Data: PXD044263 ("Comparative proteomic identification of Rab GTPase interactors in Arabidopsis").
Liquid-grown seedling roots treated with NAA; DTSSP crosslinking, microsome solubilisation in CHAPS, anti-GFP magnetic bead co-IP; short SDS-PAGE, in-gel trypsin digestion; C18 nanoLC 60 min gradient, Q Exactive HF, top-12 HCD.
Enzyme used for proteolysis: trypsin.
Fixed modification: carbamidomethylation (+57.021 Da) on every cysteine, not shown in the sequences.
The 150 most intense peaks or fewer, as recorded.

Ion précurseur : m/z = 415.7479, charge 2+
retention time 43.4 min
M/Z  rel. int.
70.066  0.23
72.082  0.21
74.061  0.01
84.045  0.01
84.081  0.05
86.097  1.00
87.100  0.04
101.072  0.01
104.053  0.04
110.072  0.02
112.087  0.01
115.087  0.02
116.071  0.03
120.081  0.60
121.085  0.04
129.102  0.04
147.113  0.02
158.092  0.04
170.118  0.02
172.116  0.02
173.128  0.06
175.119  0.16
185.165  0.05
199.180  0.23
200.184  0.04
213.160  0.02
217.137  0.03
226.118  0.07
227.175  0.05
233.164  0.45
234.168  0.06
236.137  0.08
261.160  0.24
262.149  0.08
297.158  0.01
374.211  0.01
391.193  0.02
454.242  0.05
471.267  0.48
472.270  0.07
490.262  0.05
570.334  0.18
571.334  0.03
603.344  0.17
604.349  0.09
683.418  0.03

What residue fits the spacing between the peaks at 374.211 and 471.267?
Measured gap 97.056 versus residue mass 97.053: a match to proline (P).

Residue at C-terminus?
R (arginine).

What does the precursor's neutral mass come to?
829.481 Da [(m/z − 1.00728) × 2].

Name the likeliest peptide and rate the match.
FLVPQAR (prob. 98%)

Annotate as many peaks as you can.
70.066 imm(P)
72.082 imm(V)
84.045 imm(Q-NH3)
86.097 imm(L/I)
87.100 imm(L/I)+i
101.072 imm(Q)
112.087 imm(R-NH3)
120.081 imm(F)
121.085 imm(F)+i
158.092 y1-NH3
175.119 y1
185.165 int LV-CO
213.160 int LV
226.118 int PQ
233.164 a2
234.168 a2+i
236.137 y4(2+)
261.160 b2
374.211 y3
454.242 y4-NH3
471.267 y4
472.270 y4+i
570.334 y5
571.334 y5+i
683.418 y6

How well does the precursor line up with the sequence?
The calculated m/z comes out at 415.7478, for an error of +0.3 ppm.

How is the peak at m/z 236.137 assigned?
Peak at m/z 236.137, assigned y4(2+): the last 4 residues (PQAR), charge 2+.